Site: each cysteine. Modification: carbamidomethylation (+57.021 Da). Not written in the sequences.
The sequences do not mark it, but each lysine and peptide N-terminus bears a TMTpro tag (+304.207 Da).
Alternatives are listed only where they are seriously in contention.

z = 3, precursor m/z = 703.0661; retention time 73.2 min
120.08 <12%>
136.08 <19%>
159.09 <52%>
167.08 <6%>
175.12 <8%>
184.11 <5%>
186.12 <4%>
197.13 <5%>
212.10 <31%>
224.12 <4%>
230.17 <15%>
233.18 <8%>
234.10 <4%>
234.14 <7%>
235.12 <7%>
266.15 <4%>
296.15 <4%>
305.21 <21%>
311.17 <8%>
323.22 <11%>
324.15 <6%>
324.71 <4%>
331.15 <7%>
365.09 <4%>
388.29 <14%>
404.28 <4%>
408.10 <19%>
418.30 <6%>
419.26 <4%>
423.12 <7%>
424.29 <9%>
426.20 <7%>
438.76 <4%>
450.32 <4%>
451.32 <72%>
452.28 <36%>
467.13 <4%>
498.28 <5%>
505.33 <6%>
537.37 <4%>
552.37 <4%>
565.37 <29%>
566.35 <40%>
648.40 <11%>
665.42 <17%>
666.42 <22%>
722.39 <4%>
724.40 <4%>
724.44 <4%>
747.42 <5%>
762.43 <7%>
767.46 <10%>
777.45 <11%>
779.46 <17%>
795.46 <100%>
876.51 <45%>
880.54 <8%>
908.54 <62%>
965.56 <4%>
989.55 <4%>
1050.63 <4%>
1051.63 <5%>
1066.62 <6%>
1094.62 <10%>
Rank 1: FITEIWHPNVDK (confidence 99%)
Monoisotopic mass: 2106.1759 Da | Precursor mass error: +0.3 ppm | Explained intensity: 76% | Bond coverage: 11 of 11 | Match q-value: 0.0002 | Precursor neutral mass: 2106.176 Da
What each peak is: imm(F) (120.08); imm(W) (159.09); internal PN-CO (184.11); internal PN (212.10); internal HP (235.12); internal WH-CO (296.15); cleaved tag (305.21); internal PNV (311.17); internal WH (324.15); a1 (424.29); internal PNVD (426.20); y5++ (438.76); y1 (451.32); b1 (452.28); y6-H2O++ (498.28); a2 (537.37); b2 (565.37); y2 (566.35); b3-H2O (648.40); y3 (665.42); b3 (666.42); y4-NH3 (762.43); a4 (767.46); b4-H2O (777.45); y4 (779.46); b4 (795.46); y5 (876.51); a5 (880.54); b5 (908.54); a6 (1066.62); b6 (1094.62)

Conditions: Biological source: Rattus norvegicus. Sample conditions: material: whole brain. Protein cleavage by trypsin. For these measurements the instrument was Orbitrap Fusion and fragmentation was done by HCD.